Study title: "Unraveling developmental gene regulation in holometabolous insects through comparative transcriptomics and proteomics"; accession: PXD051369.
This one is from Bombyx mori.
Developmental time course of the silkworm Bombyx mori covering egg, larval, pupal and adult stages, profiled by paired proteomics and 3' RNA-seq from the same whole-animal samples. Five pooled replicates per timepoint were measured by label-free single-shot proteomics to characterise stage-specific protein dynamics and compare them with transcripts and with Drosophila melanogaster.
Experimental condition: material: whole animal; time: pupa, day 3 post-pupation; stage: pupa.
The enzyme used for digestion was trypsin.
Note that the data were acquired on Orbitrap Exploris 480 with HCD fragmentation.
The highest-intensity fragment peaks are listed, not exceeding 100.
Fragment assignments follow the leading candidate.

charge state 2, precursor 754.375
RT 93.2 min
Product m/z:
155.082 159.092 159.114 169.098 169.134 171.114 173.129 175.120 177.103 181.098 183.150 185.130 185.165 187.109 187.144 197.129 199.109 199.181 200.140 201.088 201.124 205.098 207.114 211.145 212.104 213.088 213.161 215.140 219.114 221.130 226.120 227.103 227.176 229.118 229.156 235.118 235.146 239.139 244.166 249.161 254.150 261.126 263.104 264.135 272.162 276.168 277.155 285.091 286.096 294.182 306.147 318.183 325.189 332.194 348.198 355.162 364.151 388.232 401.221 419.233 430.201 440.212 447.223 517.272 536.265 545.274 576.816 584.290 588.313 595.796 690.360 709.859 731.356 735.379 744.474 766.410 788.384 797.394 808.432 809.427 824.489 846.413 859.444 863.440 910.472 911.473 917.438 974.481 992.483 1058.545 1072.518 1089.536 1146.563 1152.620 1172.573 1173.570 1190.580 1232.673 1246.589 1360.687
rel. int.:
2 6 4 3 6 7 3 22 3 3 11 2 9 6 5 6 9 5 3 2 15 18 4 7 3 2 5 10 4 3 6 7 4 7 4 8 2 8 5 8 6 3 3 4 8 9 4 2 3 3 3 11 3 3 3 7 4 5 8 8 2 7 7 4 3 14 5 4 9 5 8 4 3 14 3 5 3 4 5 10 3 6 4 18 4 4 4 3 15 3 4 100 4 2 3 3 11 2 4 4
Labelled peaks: 175.120 [y1 +R], 388.232 [y3 +NV], 517.272 [y4 +E], 588.313 [y5 +A], 735.379 [y6 +F], 863.440 [y7 +Q], 992.483 [y8 +E], 1089.536 [y9 +P], 545.274 [y9^2], 1190.580 [y10 +T], 595.796 [y10^2], 1360.687 [y12 +GL], 205.098 [b2 +FG], 318.183 [b3 +L], 419.233 [b4 +T], 846.413 [y7-17], 1072.518 [y9-17], 536.265 [y9-18^2], 1172.573 [y10-18], 401.221 [b4-18], 177.103 [a2], 171.114 [int GL], 181.098 [int TP-18], 187.144 [int LT-28], 197.129 [int LT-18], 199.109 [int TP], 201.088 [int AE], 215.140 [int LT], 219.114 [int FA], 227.103 [int PE], 254.150 [int GLT-18], 272.162 [int GLT], 355.162 [int PEQ], 1173.570 [y10-18 M+1]
Ranking: {"FGLTPEQFAENVR": "probable"}
PTMs: none | Chemical formula: C68H102N18O21 | Matched intensity: 54% | Backbone bonds with an ion: 11 of 12 | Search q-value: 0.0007 | Species: Bombyx mori | Order not fixed by the main ion series: N11-V12